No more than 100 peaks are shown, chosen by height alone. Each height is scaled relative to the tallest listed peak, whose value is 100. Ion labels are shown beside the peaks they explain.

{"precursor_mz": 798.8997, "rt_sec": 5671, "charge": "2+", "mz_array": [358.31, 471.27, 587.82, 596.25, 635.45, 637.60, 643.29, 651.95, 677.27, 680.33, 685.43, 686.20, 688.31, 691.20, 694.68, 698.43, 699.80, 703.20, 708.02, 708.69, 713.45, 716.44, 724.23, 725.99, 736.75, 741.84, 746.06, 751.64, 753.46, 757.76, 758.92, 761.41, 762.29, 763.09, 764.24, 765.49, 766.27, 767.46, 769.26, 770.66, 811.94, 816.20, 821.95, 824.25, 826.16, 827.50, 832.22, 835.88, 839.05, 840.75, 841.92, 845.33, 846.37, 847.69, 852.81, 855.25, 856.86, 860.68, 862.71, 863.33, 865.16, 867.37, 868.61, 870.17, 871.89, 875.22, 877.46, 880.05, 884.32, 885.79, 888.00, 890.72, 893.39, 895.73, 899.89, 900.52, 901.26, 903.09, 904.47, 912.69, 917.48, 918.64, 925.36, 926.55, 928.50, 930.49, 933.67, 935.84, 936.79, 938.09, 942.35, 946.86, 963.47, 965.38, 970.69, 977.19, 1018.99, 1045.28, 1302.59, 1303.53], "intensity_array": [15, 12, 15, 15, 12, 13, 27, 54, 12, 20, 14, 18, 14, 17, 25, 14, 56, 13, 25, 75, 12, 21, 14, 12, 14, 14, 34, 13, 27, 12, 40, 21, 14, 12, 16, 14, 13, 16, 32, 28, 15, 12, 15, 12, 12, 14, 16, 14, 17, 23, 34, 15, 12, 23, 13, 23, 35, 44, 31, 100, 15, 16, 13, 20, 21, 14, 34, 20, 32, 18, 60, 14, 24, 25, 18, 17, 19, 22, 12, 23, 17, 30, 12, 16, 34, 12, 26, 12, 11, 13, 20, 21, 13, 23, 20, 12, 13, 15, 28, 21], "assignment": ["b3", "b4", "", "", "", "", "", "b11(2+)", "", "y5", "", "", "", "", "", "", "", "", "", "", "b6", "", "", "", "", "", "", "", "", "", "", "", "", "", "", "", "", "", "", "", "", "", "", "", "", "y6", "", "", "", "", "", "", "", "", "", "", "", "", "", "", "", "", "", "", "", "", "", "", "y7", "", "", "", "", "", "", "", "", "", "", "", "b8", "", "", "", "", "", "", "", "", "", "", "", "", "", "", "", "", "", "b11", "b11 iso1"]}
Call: DELLNQGFKEQIY [0.99]
Modifications: none; Elemental formula: C72H109N17O24; Monoisotopic mass: 1595.7831 Da; Cleavages seen: 6 of 12; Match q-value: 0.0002; Species: Schizosaccharomyces pombe; Order not shown by the fragments: D1-L3, N5-Q6, K9-Q11, I12-Y13

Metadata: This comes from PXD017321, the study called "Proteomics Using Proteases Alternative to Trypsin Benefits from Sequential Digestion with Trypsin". Organism: Schizosaccharomyces pombe OY26. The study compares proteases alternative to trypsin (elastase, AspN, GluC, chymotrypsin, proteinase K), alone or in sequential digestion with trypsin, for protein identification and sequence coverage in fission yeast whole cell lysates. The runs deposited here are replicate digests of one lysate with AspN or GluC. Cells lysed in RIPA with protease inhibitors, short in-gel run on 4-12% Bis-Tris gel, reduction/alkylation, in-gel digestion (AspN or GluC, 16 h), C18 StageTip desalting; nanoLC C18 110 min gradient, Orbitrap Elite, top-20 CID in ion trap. The enzyme used for digestion was Asp-N. The fragmentation method was CID, and the measurements were made on LTQ Orbitrap Elite. MS2 resolution: low (0.5 m/z tolerance).